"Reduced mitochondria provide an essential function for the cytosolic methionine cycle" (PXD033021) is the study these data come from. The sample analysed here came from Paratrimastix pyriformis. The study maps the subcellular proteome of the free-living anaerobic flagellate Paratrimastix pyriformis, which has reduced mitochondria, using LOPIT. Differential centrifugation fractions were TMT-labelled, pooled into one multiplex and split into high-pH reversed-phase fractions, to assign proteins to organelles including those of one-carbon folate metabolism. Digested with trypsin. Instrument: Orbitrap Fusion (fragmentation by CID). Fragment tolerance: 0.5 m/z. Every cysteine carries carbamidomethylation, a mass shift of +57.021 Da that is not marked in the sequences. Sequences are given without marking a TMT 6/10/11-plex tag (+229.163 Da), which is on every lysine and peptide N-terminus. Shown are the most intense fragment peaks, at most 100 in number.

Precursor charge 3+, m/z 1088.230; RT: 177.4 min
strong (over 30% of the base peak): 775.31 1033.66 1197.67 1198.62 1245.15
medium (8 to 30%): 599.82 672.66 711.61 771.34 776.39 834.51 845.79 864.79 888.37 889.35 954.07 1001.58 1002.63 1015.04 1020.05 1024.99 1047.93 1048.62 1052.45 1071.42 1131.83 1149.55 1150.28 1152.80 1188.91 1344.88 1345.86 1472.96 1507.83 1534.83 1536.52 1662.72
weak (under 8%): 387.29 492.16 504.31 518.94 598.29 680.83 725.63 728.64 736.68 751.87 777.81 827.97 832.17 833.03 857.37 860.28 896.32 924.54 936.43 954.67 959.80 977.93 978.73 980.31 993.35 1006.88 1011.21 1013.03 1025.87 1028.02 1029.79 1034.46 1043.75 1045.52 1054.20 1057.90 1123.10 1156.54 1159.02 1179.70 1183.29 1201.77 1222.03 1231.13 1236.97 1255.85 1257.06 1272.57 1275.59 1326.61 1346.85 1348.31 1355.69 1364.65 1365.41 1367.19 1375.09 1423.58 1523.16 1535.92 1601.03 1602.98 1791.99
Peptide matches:
1) FAEQEWESQGIQGAQFPVLIPADFLGR (99%)
Modifications: only the fixed ones
Formula: C148[13C]4H225N36[15N]O43
Calculated monoisotopic mass: 3261.6662 Da
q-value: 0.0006
From protein: proline--tRNA ligase (PAPYR_8004, A0ABQ8UBN1)
Location: 137-163
Taxon: Paratrimastix pyriformis
Stretches of unproven order: F1-E5, W6-E7, S8-Q9, G13-A14, P17-V18, P21-D23, F24-R27
Peak assignments: 492.16 = y4; 775.31 = y7; 888.37 = y8; 1001.58 = y9; 1197.67 = y11; 599.82 = y11^2+; 1344.88 = y12; 1472.96 = y13; 1601.03 = y15; 864.79 = y16^2+; 834.51 = b5; 1149.55 = b7; 1364.65 = b9; 711.61 = b10^2+; 1534.83 = b11; 1662.72 = b12; 1033.66 = b16^2+; 1131.83 = b18^2+; 1048.62 = y20-H2O^2+; 776.39 = y7 M+1; 889.35 = y8 M+1; 1002.63 = y9 M+1; 1198.62 = y11 M+1; 1345.86 = y12 M+1